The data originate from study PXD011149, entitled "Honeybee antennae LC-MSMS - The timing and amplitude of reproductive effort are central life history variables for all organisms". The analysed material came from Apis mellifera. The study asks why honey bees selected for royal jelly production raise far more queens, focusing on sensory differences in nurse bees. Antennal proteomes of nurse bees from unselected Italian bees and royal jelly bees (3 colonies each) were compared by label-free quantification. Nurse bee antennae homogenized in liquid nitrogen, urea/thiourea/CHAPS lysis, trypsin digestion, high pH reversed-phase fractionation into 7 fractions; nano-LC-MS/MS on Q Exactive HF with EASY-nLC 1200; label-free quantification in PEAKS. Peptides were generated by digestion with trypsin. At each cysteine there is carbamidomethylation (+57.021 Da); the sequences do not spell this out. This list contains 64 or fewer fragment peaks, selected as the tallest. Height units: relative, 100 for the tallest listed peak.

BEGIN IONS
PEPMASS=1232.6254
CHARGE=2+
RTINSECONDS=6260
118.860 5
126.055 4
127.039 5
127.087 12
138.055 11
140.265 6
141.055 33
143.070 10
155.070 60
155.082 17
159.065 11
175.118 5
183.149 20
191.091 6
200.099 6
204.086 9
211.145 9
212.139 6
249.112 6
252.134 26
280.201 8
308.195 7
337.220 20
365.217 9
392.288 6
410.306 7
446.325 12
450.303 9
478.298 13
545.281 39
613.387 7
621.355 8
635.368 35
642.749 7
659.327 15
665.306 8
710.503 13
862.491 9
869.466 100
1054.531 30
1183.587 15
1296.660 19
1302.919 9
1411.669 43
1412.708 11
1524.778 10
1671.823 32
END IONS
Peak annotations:
  175.118 y1 +R
  545.281 y4 +PWS
  659.327 y5 +N
  869.466 y7 +PI
  1054.531 y9 +GQ
  1183.587 y10 +E
  1296.660 y11 +I
  1411.669 y12 +D
  1524.778 y13 +L
  1671.823 y14 +F
  155.082 b2 +GP
  252.134 b3 +P
  365.217 b4 +I
  478.298 b5 +L
  127.087 a2
  337.220 a4
  450.303 a5
  183.149 internal PI-CO
  211.145 internal PI
  308.195 internal PPI
  621.355 internal PPILAE
Peptide matches:
#1 GPPILAEDFLDIEGQPINPWSR [0.99]
Molecular formula: C113H170N28O34 | Precursor error: -2.9 ppm | Bonds covered: 14 of 21 | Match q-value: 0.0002 | From protein: Vacuolar proton pump subunit B (551721, A0A7M7RAS0) | Protein's organism: Apis mellifera